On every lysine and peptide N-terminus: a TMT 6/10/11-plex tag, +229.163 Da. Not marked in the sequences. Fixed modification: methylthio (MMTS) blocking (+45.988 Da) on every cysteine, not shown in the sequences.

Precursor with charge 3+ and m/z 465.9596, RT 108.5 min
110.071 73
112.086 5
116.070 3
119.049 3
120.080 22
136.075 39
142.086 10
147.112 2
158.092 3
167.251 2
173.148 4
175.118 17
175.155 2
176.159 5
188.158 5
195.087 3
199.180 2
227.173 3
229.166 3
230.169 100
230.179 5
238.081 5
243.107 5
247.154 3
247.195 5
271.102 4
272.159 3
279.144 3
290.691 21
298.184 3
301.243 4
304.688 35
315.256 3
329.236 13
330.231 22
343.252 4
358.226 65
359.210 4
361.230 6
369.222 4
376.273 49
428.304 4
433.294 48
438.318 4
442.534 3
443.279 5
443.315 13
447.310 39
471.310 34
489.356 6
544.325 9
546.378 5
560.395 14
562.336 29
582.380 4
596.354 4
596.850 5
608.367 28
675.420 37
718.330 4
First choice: QIHILEGK
ID confidence: almost certain
Modifications: only the fixed ones
Formula: C58[13C]8H112N14[15N]2O16
Explained intensity: 64%
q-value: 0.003
Species: Rattus norvegicus
Observed mass: 1394.857 Da
Residues the ladder does not order: none
Assigned peaks: 110.071: imm H, 199.180: int. IL-28, 227.173: int. IL, 230.169: tag ion, 304.688: b3^2, 330.231: a1, 358.226: b1, 361.230: b4^2, 376.273: y1, 433.294: y2, 443.315: a2, 471.310: b2, 544.325: y3-18, 562.336: y3, 608.367: b3, 675.420: y4

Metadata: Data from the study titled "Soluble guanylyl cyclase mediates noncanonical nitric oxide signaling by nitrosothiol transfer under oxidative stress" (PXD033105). Organisms in this study: Mus musculus and Rattus norvegicus. Protease: trypsin. The peptides were measured on Q Exactive HF.